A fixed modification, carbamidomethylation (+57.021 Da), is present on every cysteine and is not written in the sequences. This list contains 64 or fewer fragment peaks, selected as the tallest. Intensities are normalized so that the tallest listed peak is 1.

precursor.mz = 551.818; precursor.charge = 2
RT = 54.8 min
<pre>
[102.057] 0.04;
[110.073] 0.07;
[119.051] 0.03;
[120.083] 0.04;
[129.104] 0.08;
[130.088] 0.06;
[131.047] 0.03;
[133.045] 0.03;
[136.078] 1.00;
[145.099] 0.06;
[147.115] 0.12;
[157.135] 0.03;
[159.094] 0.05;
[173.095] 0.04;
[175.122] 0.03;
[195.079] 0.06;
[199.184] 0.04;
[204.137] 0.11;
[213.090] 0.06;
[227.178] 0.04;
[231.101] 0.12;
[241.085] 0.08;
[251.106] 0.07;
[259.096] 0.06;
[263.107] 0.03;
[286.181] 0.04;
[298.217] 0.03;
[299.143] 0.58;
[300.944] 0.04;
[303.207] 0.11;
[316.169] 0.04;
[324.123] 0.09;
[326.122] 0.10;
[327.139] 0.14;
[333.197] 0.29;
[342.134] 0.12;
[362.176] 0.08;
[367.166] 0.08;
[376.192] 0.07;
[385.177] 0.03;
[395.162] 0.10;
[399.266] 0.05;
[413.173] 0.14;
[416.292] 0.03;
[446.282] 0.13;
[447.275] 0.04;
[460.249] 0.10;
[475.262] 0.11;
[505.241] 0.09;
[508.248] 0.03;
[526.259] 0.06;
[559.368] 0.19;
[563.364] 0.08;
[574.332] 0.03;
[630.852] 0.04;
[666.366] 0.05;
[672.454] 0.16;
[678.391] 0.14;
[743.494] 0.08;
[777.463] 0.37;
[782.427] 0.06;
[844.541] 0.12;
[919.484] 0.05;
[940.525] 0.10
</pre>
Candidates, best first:
1. EETALLIWK 99%
Monoisotopic mass: 1101.6070 Da
Explained intensity: 31%
Bonds covered: 7 of 8
Protein: Coenzyme A biosynthesis bifunctional protein CoaBC (coaBC, A0A2X0R907)
Position in protein: 382-390
Matched peaks: 147.115 = y1; 333.197 = y2; 446.282 = y3; 559.368 = y4; 672.454 = y5; 743.494 = y6; 844.541 = y7; 259.096 = b2; 129.104 = y1-H2O; 130.088 = y1-NH3; 316.169 = y2-NH3; 241.085 = b2-H2O; 342.134 = b3-H2O; 413.173 = b4-H2O; 526.259 = b5-H2O; 102.057 = a1; 231.101 = a2; 286.181 = internal TAL; 298.217 = internal ALL; 399.266 = internal TALL; 159.094 = Imm-W
Apparently also in the isolation window: YYVDFLVGK, charge 2, m/z 552.30; its peaks: 204.137 = y2; 303.207 = y3; 327.139 = b2; 416.292 = y4; 563.364 = y5; 678.391 = y6; 777.463 = y7; 940.525 = y8

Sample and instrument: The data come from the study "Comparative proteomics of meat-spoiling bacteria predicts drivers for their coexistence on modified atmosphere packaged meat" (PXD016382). The proteins underwent trypsin digestion. Spectra were recorded on Q Exactive HF-X using HCD fragmentation.